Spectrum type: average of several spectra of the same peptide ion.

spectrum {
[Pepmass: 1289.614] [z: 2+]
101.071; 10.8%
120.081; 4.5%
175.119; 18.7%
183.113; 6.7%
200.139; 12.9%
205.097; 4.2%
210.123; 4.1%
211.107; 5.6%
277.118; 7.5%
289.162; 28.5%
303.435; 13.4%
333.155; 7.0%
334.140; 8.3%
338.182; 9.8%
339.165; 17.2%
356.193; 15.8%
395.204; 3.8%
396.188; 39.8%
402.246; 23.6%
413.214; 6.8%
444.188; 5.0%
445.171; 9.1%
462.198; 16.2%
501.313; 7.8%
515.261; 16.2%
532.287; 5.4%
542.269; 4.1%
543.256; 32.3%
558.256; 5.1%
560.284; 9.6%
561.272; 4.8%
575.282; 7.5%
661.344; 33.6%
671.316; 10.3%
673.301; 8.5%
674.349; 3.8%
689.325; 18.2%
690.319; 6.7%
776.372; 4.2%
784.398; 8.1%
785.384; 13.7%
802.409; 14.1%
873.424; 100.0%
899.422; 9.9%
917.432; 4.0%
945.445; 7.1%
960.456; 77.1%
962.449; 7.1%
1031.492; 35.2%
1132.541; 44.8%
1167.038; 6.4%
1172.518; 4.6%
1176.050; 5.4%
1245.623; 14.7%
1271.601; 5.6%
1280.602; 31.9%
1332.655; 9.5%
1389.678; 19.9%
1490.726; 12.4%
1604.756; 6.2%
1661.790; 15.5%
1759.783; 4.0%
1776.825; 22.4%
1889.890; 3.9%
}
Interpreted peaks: 175.119 y1 +R; 289.162 y2 +N; 402.246 y3 +I; 501.313 y4 +V; 661.344 y5 +C[Carbamidomethyl]; 776.372 y6 +D; 873.424 y7 +P; 960.456 y8 +S; 1031.492 y9 +A; 1132.541 y10 +T; 1245.623 y11 +L; 1332.655 y12 +S; 1389.678 y13 +G; 1490.726 y14 +T; 1604.756 y15 +N; 1661.790 y16 +G; 1776.825 y17 +N[Deamidated]; 1889.890 y18 +I; 945.445 y18^2; 1176.050 y22^2; 356.193 b3 +QVQ; 413.214 b4 +G; 560.284 b5 +F; 689.325 b6 +E; 802.409 b7 +I; 917.432 b8 +N[Deamidated]; 1759.783 y17-17; 1167.038 y22-18^2; 210.123 b2-18; 211.107 b2-17; 338.182 b3-18; 339.165 b3-17; 395.204 b4-18; 396.188 b4-17; 542.269 b5-18; 543.256 b5-17; 671.316 b6-18; 784.398 b7-18; 785.384 b7-17; 899.422 b8-18; 1172.518 b11-17; 101.071 a1; 200.139 a2; 532.287 a5; 1280.602 prec-18^2; 205.097 internal GF; 277.118 internal FE; 333.155 internal QGF; 334.140 internal GFE; 462.198 internal QGFE; 120.081 imm. F; 690.319 b6 isotope
Top candidate: QVQGFEIN[Deamidated]GNTGSLTASPDC[Carbamidomethyl]VINR
ID confidence: 99%
Mods: deamidation on N8 and carbamidomethylation on C20; Molecular formula: C107H172N32O40S; Calculated monoisotopic mass: 2577.2129 Da; Matched intensity: 90%; Order not shown by the fragments: Q1-V2

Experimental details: The biological source of the sample is Escherichia coli. Precursors were fragmented using HCD.